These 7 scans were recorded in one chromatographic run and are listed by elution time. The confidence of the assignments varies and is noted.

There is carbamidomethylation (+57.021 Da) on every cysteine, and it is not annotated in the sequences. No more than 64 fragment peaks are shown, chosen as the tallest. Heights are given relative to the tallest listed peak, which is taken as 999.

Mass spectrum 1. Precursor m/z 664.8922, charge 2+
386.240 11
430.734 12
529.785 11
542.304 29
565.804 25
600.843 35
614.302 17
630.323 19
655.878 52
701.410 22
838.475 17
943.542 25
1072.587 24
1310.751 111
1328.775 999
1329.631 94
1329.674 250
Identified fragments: {"701.410": "y6", "943.542": "y8 +LE", "1072.587": "y9 +E", "600.843": "y10(2+) +K", "386.240": "b3 +KKE", "542.304": "b9(2+)", "655.878": "precursor-H2O(2+)", "1328.775": "precursor"}
Assignment: KKELEELVNVK, probable
Calculated monoisotopic mass: 1327.7711 Da; Precursor mass error: -1.0 ppm; Share of listed intensity explained: 68%; Bonds covered: 5 of 10; Measured neutral mass: 1327.770 Da

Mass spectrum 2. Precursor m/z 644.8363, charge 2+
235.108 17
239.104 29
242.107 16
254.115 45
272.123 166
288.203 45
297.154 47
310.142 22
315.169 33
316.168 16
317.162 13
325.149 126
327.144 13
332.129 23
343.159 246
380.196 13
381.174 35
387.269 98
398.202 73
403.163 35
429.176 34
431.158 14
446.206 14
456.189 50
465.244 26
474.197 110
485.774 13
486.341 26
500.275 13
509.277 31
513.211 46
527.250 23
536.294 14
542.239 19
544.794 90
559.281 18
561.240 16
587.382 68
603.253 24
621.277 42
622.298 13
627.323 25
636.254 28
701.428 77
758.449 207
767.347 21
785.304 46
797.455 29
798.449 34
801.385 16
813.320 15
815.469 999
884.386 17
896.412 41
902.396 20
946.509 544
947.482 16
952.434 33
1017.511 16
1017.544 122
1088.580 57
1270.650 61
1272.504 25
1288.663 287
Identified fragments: {"288.203": "y2 +IR", "387.269": "y3 +V", "486.341": "y4 +V", "587.382": "y5 +T", "701.428": "y6 +N", "758.449": "y7 +G", "815.469": "y8 +G", "946.509": "y9 +M", "1017.544": "y10 +A", "509.277": "y10(2+)", "1088.580": "y11 +A", "544.794": "y11(2+)", "272.123": "b3 +EAA", "343.159": "b4 +A", "474.197": "b5 +M", "902.396": "b10", "797.455": "y8-H2O", "798.449": "y8-NH3", "465.244": "y9-NH3(2+)", "500.275": "y10-H2O(2+)", "254.115": "b3-H2O", "325.149": "b4-H2O", "456.189": "b5-H2O", "513.211": "b6-H2O", "884.386": "b10-H2O", "446.206": "a5", "1288.663": "precursor"}
Assignment: EAAAMGGNTVVIR, secure
Calculated monoisotopic mass: 1287.6605 Da; Precursor mass error: -1.9 ppm; Share of listed intensity explained: 79%; Bonds covered: 10 of 12; Measured neutral mass: 1287.658 Da

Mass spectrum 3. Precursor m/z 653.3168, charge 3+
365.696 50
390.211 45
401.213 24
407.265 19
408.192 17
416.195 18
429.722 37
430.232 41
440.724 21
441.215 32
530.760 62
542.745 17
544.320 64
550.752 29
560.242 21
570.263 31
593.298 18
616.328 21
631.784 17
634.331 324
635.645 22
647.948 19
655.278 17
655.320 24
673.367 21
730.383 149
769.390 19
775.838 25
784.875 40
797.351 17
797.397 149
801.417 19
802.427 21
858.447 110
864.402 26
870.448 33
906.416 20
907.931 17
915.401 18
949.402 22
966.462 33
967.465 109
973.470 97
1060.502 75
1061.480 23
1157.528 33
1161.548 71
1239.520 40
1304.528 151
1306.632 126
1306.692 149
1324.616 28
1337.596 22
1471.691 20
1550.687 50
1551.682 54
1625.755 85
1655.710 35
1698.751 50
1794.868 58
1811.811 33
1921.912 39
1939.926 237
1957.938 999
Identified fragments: {"407.265": "y3 +FLK", "544.320": "y4 +H", "673.367": "y5 +E", "730.383": "y6 +G", "365.696": "y6(2+)", "801.417": "y7 +A", "401.213": "y7(2+)", "858.447": "y8 +G", "429.722": "y8(2+)", "973.470": "y9 +D", "1060.502": "y10 +S", "530.760": "y10(2+)", "1161.548": "y11 +T", "1324.616": "y12 +Y", "1471.691": "y13 +F", "784.875": "y14(2+) +P", "1625.755": "y15 +G", "390.211": "b4", "634.331": "b6 +PF", "797.397": "b7 +Y", "550.752": "b10(2+) +TSD", "1157.528": "b11 +G", "1551.682": "b15", "1698.751": "b16 +F", "1811.811": "b17 +L", "906.416": "b17(2+)", "616.328": "b6-H2O", "440.724": "b8-H2O(2+)", "441.215": "b8-NH3(2+)", "967.465": "b9-H2O", "570.263": "b11-H2O(2+)", "1957.938": "precursor", "408.192": "int. PFY"}
Assignment: KGFGPFYTSDGAGEHFLK, secure
Calculated monoisotopic mass: 1956.9370 Da; Precursor mass error: -4.3 ppm; Share of listed intensity explained: 68%; Bonds covered: 15 of 17; Measured neutral mass: 1956.929 Da

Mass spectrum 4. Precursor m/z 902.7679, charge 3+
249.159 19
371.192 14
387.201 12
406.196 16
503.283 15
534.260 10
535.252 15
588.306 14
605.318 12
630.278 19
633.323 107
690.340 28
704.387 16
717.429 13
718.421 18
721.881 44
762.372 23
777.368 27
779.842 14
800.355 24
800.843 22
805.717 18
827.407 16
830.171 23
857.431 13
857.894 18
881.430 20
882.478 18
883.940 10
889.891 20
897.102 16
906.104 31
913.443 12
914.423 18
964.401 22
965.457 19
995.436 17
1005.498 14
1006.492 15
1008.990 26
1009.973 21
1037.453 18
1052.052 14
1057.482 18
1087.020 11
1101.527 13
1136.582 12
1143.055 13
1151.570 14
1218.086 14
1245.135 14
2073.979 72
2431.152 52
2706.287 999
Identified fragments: {"503.283": "y4", "704.387": "y12(2+)", "883.940": "y15(2+) +DPM(+15.99)", "965.457": "y16(2+) +Y", "1008.990": "y17(2+) +S", "2073.979": "y18 +G", "1087.020": "y19(2+) +V", "406.196": "b3 +YIE", "534.260": "b4 +Q", "633.323": "b5 +V", "690.340": "b6 +G", "777.368": "b7 +S", "995.436": "b17(2+)", "2431.152": "b21", "1037.453": "b9-H2O", "249.159": "a2", "897.102": "precursor-NH3(3+)", "2706.287": "precursor", "371.192": "int. IEQ"}
Assignment: YIEQVGSYDPM(+15.99)KEGVNYTINLEK, probable
Calculated monoisotopic mass: 2705.2894 Da; Precursor mass error: -2.8 ppm; Share of listed intensity explained: 71%; Bonds covered: 10 of 22; Measured neutral mass: 2705.282 Da

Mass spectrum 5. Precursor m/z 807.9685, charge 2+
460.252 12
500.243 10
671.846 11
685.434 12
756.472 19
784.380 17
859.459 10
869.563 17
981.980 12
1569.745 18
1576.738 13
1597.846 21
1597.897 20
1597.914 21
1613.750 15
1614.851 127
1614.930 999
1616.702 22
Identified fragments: {"685.434": "y6", "756.472": "y7 +A", "869.563": "y8 +I", "859.459": "b8", "1614.930": "precursor"}
Assignment: KFGGQEVIAGNIIIR, uncertain
Measured neutral mass: 1613.922 Da

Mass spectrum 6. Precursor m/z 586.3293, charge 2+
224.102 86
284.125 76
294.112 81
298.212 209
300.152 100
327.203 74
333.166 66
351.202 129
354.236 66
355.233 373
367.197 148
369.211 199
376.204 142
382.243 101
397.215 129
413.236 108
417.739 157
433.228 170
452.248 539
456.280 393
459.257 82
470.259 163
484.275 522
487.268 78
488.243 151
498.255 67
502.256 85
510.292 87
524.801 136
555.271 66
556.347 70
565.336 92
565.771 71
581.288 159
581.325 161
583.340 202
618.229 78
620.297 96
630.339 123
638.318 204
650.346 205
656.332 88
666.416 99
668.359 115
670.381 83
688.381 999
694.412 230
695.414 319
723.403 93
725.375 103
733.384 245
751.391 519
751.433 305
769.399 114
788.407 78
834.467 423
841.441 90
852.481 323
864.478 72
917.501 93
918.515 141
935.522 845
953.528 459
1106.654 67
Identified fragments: {"688.381": "y7", "298.212": "b3 +ALL", "355.233": "b4 +G", "484.275": "b5 +E", "581.325": "b6 +P", "694.412": "b7 +I", "751.433": "b8 +G", "852.481": "b9 +T", "953.528": "b10 +T", "670.381": "y7-H2O", "834.467": "b9-H2O", "935.522": "b10-H2O", "456.280": "a5", "666.416": "a7", "284.125": "int. GEP", "300.152": "int. LGE", "369.211": "int. PIGT", "413.236": "int. LLGE", "470.259": "int. PIGTT", "583.340": "int. PIGTTI"}
Assignment: ALLGEPIGTTIS, secure
Calculated monoisotopic mass: 1170.6496 Da; Precursor mass error: -4.7 ppm; Share of listed intensity explained: 52%; Bonds covered: 8 of 11; Measured neutral mass: 1170.644 Da

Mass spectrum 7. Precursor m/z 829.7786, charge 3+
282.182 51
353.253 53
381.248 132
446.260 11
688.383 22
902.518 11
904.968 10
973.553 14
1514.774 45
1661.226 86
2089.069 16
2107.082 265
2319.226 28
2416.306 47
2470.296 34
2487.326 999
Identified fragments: {"446.260": "y4", "688.383": "y6 +EI", "902.518": "y8 +LT", "973.553": "y9 +A", "2107.082": "y20", "2319.226": "y22 +LV", "2416.306": "y23 +P", "282.182": "b3 +APL", "381.248": "b4 +V", "1514.774": "b15", "2089.069": "y20-H2O", "353.253": "a4", "2487.326": "precursor"}
Assignment: APLVPTTPHMGNANIALTEIIEGK, probable
Calculated monoisotopic mass: 2486.3203 Da; Precursor mass error: -2.5 ppm; Share of listed intensity explained: 93%; Bonds covered: 8 of 23; Measured neutral mass: 2486.314 Da

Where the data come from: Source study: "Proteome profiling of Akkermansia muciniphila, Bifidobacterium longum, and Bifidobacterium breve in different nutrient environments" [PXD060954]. The sample originates from Akkermansia muciniphila ATCC BAA-835. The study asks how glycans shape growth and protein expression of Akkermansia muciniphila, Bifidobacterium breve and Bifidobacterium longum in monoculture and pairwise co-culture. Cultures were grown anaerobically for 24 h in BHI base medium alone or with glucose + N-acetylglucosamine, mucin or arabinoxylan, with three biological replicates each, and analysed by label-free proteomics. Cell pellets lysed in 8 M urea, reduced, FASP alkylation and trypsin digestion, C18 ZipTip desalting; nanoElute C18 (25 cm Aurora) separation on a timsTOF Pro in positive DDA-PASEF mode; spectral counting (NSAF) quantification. The sample: strain: ATCC BAA-835; treatment: monoculture; medium: BHI base medium; material: cell pellet; time: 24 h. Proteins were subjected to digestion with trypsin. Instrument of acquisition: timsTOF Pro.